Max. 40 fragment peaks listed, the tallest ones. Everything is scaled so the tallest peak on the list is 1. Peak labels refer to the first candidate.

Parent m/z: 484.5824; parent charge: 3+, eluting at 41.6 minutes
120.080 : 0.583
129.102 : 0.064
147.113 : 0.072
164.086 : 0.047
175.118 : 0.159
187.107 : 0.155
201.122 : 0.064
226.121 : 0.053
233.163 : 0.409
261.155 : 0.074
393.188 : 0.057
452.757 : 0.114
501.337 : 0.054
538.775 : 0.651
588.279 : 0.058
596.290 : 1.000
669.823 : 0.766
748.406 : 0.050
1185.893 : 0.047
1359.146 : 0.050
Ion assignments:
| m/z | ion |
|---|---|
| 120.080 | imm F |
| 175.118 | y1 |
| 201.122 | int IS |
| 233.163 | a2 |
| 261.155 | b2 |
| 393.188 | y3 |
| 452.757 | y7 2+ |
| 538.775 | y9 2+ |
| 596.290 | y10 2+ |
| 669.823 | y11 2+ |
| 748.406 | y6 |
Suggested sequence: LFDGDRLEISMR (confidence 0.99)
Modifications: none | Molecular formula: C62H102N18O20S | Intensity explained: 87% | Cleavages seen: 7 of 11 | Protein: PIH1 N-terminal domain-containing protein (CELE_F32D8.4, Q19965) | Position in protein: 214-225 | Taxon: Caenorhabditis elegans | Measured neutral mass: 1450.725 Da | Order not fixed by the main ion series: G4-D5, L7-I9, S10-M11

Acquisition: Sample organism: Caenorhabditis elegans. Sample conditions: material: embryos; treatment: heat stress (26 °C); extract: GFP-Trap immunoprecipitation. Digestion of the proteins employed trypsin. Fragment spectra were generated by HCD and measured on Orbitrap Exploris 480.